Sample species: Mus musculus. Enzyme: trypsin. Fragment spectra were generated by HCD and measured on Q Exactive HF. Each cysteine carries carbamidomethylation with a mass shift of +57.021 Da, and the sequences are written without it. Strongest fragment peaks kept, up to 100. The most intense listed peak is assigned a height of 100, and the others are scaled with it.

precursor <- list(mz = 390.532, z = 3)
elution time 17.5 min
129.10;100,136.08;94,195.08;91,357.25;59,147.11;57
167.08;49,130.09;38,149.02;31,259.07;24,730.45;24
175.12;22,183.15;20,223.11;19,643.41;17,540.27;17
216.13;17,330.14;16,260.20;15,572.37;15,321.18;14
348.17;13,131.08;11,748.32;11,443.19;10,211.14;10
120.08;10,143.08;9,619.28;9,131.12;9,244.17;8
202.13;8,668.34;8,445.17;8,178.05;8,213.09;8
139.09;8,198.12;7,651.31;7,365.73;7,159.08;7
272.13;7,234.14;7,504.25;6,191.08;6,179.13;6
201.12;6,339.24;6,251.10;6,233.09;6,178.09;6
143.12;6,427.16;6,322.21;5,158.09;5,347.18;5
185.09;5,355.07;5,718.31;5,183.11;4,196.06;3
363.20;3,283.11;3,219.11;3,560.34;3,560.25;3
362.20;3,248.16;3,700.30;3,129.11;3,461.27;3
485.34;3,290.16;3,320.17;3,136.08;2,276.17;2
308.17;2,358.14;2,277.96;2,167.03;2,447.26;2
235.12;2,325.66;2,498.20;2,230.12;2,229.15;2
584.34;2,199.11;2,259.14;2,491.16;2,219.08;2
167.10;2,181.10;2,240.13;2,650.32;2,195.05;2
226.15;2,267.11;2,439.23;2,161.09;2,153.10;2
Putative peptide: EM[Oxidation]YSASKPLK, 0.99
Mods: oxidation on M2
Cleavages seen: 8 of 9
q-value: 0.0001
Observed mass: 1168.574 Da
Assignments: 129.10 (y(1)-H2O); 130.09 (y(1)-NH3); 136.08 (immonium Y); 147.11 (y(1)); 179.13 (y(3) 2+); 213.09 (b(2)-CH4SO); 259.07 (b(2)-H2O); 260.20 (y(2)); 322.21 (y(6) 2+); 339.24 (y(3)-H2O); 357.25 (y(3)); 365.73 (y(7) 2+); 447.26 (y(8) 2+); 485.34 (y(4)); 572.37 (y(5)); 643.41 (y(6)); 730.45 (y(7))